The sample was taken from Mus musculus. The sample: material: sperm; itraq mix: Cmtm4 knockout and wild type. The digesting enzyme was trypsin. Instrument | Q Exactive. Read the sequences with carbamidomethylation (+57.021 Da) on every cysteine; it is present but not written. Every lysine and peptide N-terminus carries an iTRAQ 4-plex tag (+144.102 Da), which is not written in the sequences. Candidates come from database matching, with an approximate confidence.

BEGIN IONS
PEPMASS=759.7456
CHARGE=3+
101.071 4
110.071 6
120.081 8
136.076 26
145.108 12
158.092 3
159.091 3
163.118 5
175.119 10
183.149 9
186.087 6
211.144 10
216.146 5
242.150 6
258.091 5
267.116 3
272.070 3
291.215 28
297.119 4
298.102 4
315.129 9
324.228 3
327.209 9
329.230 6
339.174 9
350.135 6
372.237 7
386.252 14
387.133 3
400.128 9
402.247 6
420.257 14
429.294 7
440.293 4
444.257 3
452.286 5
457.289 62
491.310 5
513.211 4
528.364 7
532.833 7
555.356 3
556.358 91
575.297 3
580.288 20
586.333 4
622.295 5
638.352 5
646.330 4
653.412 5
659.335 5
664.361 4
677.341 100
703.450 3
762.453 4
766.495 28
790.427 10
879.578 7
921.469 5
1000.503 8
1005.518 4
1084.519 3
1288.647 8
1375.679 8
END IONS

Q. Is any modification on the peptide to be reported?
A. Nope.

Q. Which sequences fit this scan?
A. AIGAVPLIQGEYMIPCEK, almost certain

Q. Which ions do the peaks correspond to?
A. immonium Q (101.071), immonium Y (136.076), tag ion (145.108), internal QG-CO (158.092), internal PL-CO (183.149), internal QG (186.087), internal PL (211.144), b1 (216.146), internal IQ (242.150), internal PC (258.091), y1 (291.215), internal QGE-H2O (297.119), internal QGE (315.129), internal PLI (324.228), b2 (329.230), y4++ (339.174), internal GEY (350.135), b3 (386.252), internal PCE (387.133), y2-H2O (402.247), y2 (420.257), a4 (429.294), internal PLIQ (452.286), b4 (457.289), a5 (528.364), b5 (556.358), y3 (580.288), internal PLIQGE (638.352), b6 (653.412), y4-H2O (659.335), y4 (677.341), b7 (766.495), y5 (790.427), b8 (879.578), y6 (921.469), y7 (1084.519)